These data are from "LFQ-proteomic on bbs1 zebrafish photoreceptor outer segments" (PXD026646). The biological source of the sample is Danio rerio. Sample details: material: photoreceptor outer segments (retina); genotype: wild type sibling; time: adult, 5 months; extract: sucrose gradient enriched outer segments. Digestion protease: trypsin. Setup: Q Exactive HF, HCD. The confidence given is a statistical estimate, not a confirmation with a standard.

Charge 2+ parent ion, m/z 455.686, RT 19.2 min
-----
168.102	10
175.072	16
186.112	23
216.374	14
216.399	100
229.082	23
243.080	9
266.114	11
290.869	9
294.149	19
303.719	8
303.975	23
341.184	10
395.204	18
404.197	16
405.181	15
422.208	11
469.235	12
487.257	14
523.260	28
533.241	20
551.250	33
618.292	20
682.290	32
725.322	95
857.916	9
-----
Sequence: [Acetyl]-GEMEQM[Oxidation]K - 0.99
Chemical formula: C35H59N9O15S2; Calculated mass: 909.3572 Da; Protein match: Guanine nucleotide-binding protein G(I)/G(S)/G(T) subunit beta-3b isoform X1 (gnb3b, A0AC58HXX6); Residues: 2-8; Species: Danio rerio; Measured neutral mass: 909.357 Da
Peaks accounted for: {"y4": 551.250, "y5": 682.290, "b2": 229.082, "y4-H2O": 533.241, "y5-CH4SO": 618.292, "y2": 294.149, "y3-H2O": 404.197, "y3-NH3": 405.181, "y3": 422.208}